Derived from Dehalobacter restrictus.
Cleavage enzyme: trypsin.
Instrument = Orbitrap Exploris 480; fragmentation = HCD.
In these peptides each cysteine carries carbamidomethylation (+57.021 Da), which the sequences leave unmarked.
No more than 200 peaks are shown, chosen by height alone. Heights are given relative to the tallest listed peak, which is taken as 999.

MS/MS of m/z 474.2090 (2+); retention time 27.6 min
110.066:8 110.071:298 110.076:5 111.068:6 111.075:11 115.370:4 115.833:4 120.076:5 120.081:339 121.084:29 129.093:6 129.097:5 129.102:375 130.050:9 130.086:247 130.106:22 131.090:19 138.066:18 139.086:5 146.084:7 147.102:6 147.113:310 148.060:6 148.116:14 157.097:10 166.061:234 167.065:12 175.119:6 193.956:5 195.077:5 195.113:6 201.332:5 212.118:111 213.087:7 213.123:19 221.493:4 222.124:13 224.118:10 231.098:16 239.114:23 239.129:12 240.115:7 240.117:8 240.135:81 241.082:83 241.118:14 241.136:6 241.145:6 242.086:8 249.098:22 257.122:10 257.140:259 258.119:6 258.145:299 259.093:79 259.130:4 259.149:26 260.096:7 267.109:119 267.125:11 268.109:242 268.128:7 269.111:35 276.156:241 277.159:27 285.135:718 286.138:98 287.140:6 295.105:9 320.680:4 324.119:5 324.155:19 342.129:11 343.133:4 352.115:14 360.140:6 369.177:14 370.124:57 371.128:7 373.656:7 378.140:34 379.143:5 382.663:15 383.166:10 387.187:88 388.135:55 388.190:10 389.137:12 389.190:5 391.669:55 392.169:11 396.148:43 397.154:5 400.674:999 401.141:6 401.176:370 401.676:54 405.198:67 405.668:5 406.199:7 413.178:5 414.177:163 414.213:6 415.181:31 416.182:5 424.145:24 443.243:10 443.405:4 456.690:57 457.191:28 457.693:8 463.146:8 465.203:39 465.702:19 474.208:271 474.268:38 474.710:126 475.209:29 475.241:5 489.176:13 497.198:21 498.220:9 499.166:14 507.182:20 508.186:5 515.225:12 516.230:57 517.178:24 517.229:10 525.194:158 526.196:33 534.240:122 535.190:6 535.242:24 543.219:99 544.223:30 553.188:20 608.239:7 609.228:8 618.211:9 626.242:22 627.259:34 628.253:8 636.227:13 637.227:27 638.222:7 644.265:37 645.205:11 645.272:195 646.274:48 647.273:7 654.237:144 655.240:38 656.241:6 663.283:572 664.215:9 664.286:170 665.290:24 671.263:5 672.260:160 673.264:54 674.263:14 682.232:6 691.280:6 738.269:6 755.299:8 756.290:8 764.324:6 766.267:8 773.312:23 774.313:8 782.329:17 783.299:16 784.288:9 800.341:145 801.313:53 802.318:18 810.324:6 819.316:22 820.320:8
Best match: FHEEEEK
Match confidence: very high
Modified residues: none
Formula: C41H58N10O16
Share of listed intensity explained: 81%
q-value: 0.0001
Protein match: Phosphoglycerate kinase (pgk, A0A857DM69)
Observed mass: 946.403 Da
Residues the ladder does not order: none
Labelled peaks: 110.07 imm(H); 111.08 imm(H) 13C; 120.08 imm(F); 121.08 imm(F) 13C; 129.10 y_1-H2O; 130.09 y_1-NH3; 130.11 y_1-H2O 13C; 131.09 y_1-NH3 13C; 147.11 y_1; 148.12 y_1 13C; 231.10 int. EE-CO; 239.11 int. HE-CO; 240.12 int. HE-CO 13C; 240.12 int. HE-CO 13C; 241.08 int. EE-H2O; 249.10 int. HE-H2O; 257.14 a_2; 258.15 y_2-H2O; 259.09 int. EE; 259.13 y_2-NH3; 259.15 y_2-H2O 13C; 260.10 int. EE 13C; 267.11 int. HE; 267.13 b_2-H2O; 276.16 y_2; 277.16 y_2 13C; 285.14 b_2; 286.14 b_2 13C; 287.14 b_2 13C2; 370.12 int. EEE-H2O; 371.13 int. EEE-H2O 13C; 378.14 int. HEE-H2O; 379.14 int. HEE-H2O 13C; 387.19 y_3-H2O; 388.14 int. EEE; 388.19 y_3-H2O 13C; 389.14 int. EEE 13C; 389.19 y_3-H2O 13C2; 391.67 y_6-H2O^2; 392.17 y_6-H2O^2 13C; 396.15 int. HEE; 397.15 int. HEE 13C; 400.67 y_6^2; 401.18 y_6^2 13C; 401.68 y_6^2 13C2; 405.20 y_3; 406.20 y_3 13C; 414.18 b_3; 415.18 b_3 13C; 416.18 b_3 13C2; 465.20 prec-H2O^2; 465.70 prec-H2O^2 13C; 474.21 prec^2; 474.71 prec^2 13C; 475.21 prec^2 13C2; 515.23 a_4; 516.23 y_4-H2O; 517.18 int. EEEE; 517.23 y_4-H2O 13C; 525.19 int. HEEE; 526.20 int. HEEE 13C; 534.24 y_4; 535.24 y_4 13C; 543.22 b_4; 544.22 b_4 13C; 644.27 a_5; 645.27 y_5-H2O; 646.27 y_5-H2O 13C; 647.27 y_5-H2O 13C2; 663.28 y_5; 664.29 y_5 13C; 665.29 y_5 13C2; 672.26 b_5; 673.26 b_5 13C; 674.26 b_5 13C2; 782.33 y_6-H2O; 783.30 b_6-H2O; 800.34 y_6